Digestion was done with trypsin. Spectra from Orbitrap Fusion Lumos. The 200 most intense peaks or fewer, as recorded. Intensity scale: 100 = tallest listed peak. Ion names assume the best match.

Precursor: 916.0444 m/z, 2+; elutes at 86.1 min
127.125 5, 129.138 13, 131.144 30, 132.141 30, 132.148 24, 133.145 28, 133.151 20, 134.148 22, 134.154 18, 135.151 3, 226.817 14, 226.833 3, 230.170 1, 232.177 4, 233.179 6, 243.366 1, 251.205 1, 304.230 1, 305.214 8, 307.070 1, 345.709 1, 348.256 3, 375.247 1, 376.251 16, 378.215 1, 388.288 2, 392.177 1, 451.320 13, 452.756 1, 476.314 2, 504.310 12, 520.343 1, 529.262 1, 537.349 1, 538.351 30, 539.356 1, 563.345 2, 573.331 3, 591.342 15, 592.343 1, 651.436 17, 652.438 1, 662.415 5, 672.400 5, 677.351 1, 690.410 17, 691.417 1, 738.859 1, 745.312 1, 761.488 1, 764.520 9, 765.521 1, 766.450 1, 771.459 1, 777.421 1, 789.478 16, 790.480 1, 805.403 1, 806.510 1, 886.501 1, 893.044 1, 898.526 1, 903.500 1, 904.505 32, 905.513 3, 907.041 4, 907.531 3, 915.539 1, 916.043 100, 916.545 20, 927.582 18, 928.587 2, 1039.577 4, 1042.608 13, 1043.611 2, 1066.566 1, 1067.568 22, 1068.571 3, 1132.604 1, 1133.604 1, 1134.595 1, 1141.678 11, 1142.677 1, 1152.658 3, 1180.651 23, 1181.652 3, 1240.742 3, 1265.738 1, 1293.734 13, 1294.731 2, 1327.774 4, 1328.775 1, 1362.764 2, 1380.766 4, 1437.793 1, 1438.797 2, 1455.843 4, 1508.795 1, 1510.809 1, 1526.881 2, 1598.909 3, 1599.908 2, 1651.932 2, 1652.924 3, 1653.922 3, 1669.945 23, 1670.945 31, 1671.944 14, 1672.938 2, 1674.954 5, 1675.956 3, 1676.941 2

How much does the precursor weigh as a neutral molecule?
Multiplying (m/z − 1.00728) by 2 gives a neutral mass of 1830.074 Da.

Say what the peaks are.
451.320 -> y1+, 538.351 -> y2+, 651.436 -> y3+, 764.520 -> y4+, 927.582 -> y5+, 1042.608 -> y6+, 1141.678 -> y7+, 1240.742 -> y8+, 1327.774 -> y9+, 1455.843 -> y10+, 376.251 -> b1+, 504.310 -> b2+, 591.342 -> b3+, 690.410 -> b4+, 789.478 -> b5+, 904.505 -> b6+, 1067.568 -> b7+, 1180.651 -> b8+, 1293.734 -> b9+, 1380.766 -> b10+, 520.343 -> y2-H2O+, 1438.797 -> y10-NH3+, 573.331 -> b3-H2O+, 672.400 -> b4-H2O+, 886.501 -> b6-H2O+, 1362.764 -> b10-H2O+, 348.256 -> a1+, 476.314 -> a2+, 563.345 -> a3+, 662.415 -> a4+, 761.488 -> a5+, 1039.577 -> a7+, 1152.658 -> a8+, 1265.738 -> a9+, 907.041 -> precursor-H2O++, 907.531 -> precursor-NH3++, 916.043 -> precursor++, 305.214 -> whole tag, 127.125 -> tag reporter, 129.138 -> tag reporter, 131.144 -> tag reporter, 132.141 -> tag reporter, 132.148 -> tag reporter, 133.145 -> tag reporter, 133.151 -> tag reporter, 134.148 -> tag reporter, 134.154 -> tag reporter, 135.151 -> tag reporter, 539.356 -> y2+ iso1, 592.343 -> b3+ iso1, 652.438 -> y3+ iso1, 691.417 -> b4+ iso1, 765.521 -> y4+ iso1, 790.480 -> b5+ iso1, 905.513 -> b6+ iso1, 916.545 -> precursor++ iso1, 928.587 -> y5+ iso1, 1043.611 -> y6+ iso1, 1068.571 -> b7+ iso1, 1142.677 -> y7+ iso1, 1181.652 -> b8+ iso1, 1294.731 -> b9+ iso1, 1328.775 -> y9+ iso1

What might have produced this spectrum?
1. [TMTpro]-AQSVVDYLISK[TMTpro] (confidence 0.99)

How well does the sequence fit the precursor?
Referenced to the computed m/z of 916.0447, the error is -0.3 ppm.

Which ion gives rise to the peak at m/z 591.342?
You are looking at b3+ at m/z 591.342, which corresponds to the first 3 residues (AQS), charge 1+.